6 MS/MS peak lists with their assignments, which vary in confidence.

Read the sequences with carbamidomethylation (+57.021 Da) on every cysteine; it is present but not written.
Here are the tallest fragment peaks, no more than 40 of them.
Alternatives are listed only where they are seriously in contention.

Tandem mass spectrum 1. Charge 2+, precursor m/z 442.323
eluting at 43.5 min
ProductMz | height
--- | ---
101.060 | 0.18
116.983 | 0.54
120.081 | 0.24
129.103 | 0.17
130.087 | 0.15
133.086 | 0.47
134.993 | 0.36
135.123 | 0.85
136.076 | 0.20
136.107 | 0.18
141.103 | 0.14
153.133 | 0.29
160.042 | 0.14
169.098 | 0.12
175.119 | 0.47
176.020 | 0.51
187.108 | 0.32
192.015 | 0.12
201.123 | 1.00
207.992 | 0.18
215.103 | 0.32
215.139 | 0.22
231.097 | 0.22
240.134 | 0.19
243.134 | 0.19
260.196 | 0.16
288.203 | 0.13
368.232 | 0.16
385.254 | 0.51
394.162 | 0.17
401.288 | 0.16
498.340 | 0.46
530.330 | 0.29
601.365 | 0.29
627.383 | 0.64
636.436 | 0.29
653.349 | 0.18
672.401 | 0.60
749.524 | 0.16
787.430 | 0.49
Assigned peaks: 153.133 = y(1) +K[+6.0201]; 636.436 = y(6); 749.524 = y(7) +L; 135.123 = y(1)-H2O; 136.107 = y(1)-NH3
Best hit: K[+6.0201]LLASLVK[+6.0201]
Match confidence: fair, 65%

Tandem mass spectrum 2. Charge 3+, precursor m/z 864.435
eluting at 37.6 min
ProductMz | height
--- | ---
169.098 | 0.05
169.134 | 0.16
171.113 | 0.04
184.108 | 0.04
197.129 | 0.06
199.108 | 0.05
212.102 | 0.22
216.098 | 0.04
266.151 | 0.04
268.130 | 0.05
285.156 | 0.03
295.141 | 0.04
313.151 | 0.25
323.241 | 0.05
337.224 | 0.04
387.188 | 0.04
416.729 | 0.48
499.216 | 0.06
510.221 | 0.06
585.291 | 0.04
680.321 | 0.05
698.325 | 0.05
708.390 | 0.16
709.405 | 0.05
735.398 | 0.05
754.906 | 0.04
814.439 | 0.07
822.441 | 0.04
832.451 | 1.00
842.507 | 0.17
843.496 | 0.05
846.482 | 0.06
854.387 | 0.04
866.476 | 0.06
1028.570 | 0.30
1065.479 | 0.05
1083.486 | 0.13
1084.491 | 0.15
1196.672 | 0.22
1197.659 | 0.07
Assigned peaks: 323.241 = y(3) +GIK[+6.0201]; 735.398 = y(7); 832.451 = y(8) +P; 416.729 = y(8)^2; 1028.570 = y(10) +PV; 1196.672 = y(12) +PA; 754.906 = y(15)^2 +PNT; 199.108 = b(2) +TP; 585.291 = b(6); 854.387 = b(9) +PGD; 1083.486 = b(11) +TQ; 814.439 = y(8)-H2O; 1065.479 = b(11)-H2O; 171.113 = a(2); 169.098 = int. PA; 169.134 = int. PV-CO; 184.108 = int. PN-CO; 197.129 = int. PV; 212.102 = int. PN; 216.098 = int. NT; 266.151 = int. PAP; 295.141 = int. PNT-H2O; 313.151 = int. PNT; 387.188 = int. TPST; 499.216 = int. PGDTQ; 510.221 = int. PPAED; 1084.491 = b(11) isotope
Best hit: TPTPSTPGDTQPNTPAPVPPAEDGIK[+6.0201]
Match confidence: good, 90%
PTMs: a heavy SILAC label on K26
Chemical formula: C106[13C]6H177N29O41
Backbone bonds with an ion: 9 of 25
Protein: Chromodomain-helicase-DNA-binding protein 4 (Chd4, Q6PDQ2)
Order not shown by the fragments: T1-P2, T3-T6, P7-D9, T10-Q11, P12-T14, P15-A16, P17-V18, P20-D23, G24-K26

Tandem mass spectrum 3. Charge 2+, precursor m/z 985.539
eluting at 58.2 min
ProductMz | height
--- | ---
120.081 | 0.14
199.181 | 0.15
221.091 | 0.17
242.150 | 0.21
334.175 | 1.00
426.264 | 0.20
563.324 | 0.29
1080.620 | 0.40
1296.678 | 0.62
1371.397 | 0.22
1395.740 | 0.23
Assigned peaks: 426.264 = y(4); 563.324 = y(5) +H; 1080.620 = y(10); 1296.678 = y(12) +SE; 1395.740 = y(13) +V; 221.091 = b(2) +YG; 334.175 = b(3) +L; 242.150 = int. LQ; 120.081 = imm(F)
Best hit: YGLLQVSEGLSFLHSSVK[+6.0201]
Match confidence: good, 90%
PTMs: a heavy SILAC label on K18
Chemical formula: C84[13C]6H142N22O27
Backbone bonds with an ion: 7 of 17
Protein: SCY1-like protein 2 (Scyl2, Q8CFE4)
Order not shown by the fragments: Y1-G2, L4-Q5, S7-E8, G9-L13, S15-K18

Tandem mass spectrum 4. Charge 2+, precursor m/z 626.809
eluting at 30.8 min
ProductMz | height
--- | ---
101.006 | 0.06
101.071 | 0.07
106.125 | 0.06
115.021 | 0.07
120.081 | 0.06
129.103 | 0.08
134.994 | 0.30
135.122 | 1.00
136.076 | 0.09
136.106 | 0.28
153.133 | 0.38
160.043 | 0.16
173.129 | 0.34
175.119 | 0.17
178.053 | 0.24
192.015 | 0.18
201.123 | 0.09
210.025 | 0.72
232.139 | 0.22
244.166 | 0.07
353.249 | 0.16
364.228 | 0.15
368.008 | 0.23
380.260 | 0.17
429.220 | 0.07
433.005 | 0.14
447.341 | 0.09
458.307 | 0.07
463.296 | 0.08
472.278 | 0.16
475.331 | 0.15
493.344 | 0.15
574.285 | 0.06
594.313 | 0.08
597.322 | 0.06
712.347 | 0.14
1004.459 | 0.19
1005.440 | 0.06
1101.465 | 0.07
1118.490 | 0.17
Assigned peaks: 153.133 = y(1) +K[+6.0201]; 353.249 = y(3) +SL; 597.322 = y(5) +ED; 712.347 = y(6) +D; 1004.459 = y(8) +YE; 1118.490 = y(9) +N; 135.122 = y(1)-H2O; 136.106 = y(1)-NH3; 1101.465 = y(9)-NH3; 232.139 = b(2)-NH3; 136.076 = imm(Y)
Best hit: K[+6.0201]NYEDEDSLK[+6.0201]
Match confidence: firm, 99%
PTMs: a heavy SILAC label on K1 and a heavy SILAC label on K10
Chemical formula: C40[13C]12H81N13O22
Backbone bonds with an ion: 6 of 9
Protein: DNA topoisomerase 2-alpha (Top2a, Q01320)
Order not shown by the fragments: Y3-E4, E6-D7, S8-L9

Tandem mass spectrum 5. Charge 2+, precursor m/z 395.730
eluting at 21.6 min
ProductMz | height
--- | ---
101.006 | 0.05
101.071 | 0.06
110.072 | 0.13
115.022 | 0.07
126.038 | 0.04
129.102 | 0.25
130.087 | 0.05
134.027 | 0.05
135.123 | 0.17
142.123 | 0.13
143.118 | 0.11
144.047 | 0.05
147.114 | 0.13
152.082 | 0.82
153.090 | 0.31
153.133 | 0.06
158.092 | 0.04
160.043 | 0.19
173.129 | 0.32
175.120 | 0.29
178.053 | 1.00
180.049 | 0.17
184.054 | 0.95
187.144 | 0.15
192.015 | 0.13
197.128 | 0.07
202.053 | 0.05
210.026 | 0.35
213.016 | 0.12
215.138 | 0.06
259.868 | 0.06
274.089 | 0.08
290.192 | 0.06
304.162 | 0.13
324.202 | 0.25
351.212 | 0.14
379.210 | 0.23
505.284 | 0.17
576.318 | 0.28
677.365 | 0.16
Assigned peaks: 153.133 = y(1) +K[+6.0201]; 290.192 = y(2) +H; 505.284 = y(5) +GTG; 576.318 = y(6) +A; 677.365 = y(7) +T; 215.138 = b(2) +LT; 135.123 = y(1)-H2O; 197.128 = b(2)-H2O; 187.144 = a(2); 110.072 = imm(H)
Best hit: LTAGTGHK[+6.0201]
Match confidence: good, 90%
PTMs: a heavy SILAC label on K8
Chemical formula: C27[13C]6H57N11O11
Backbone bonds with an ion: 5 of 7
Protein: Nuclear pore complex protein Nup160 (Nup160, Q9Z0W3)
Order not shown by the fragments: G4-G6

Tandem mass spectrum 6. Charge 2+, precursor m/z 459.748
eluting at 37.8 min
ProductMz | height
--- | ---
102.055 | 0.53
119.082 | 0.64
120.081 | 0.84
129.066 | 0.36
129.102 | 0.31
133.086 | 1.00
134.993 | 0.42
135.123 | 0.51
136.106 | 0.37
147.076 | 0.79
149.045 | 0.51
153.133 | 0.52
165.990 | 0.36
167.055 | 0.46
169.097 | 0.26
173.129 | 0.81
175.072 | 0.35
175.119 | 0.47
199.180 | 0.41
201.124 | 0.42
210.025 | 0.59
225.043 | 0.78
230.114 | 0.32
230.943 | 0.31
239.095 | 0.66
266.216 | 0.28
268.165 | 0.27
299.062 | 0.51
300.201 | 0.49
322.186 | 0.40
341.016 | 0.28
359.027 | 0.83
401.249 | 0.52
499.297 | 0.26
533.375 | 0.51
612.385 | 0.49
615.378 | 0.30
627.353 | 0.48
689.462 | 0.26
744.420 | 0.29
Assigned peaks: 153.133 = y(1) +K[+6.0201]; 300.201 = y(2) +F; 401.249 = y(3) +T; 615.378 = y(5) +TL; 744.420 = y(6) +E; 175.072 = b(2) +SS; 135.123 = y(1)-H2O; 136.106 = y(1)-NH3; 147.076 = a(2); 102.055 = imm(E); 120.081 = imm(F)
Best hit: SSETLTFK[+6.0201]
Match confidence: firm, 99%
PTMs: a heavy SILAC label on K8
Chemical formula: C34[13C]6H65N9O15
Backbone bonds with an ion: 5 of 7
Protein: DNA methyltransferase 1-associated protein 1 (Dmap1, Q9JI44)
Order not shown by the fragments: T4-L5

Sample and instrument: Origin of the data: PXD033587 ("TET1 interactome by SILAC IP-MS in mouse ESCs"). The sample derives from Mus musculus. Conditions of this sample: material: embryonic stem cells; silac mix: Tet1 FLAG IP (light) vs empty vector IP (heavy). Enzyme used for proteolysis: trypsin. Acquisition: HCD on LTQ Orbitrap Velos.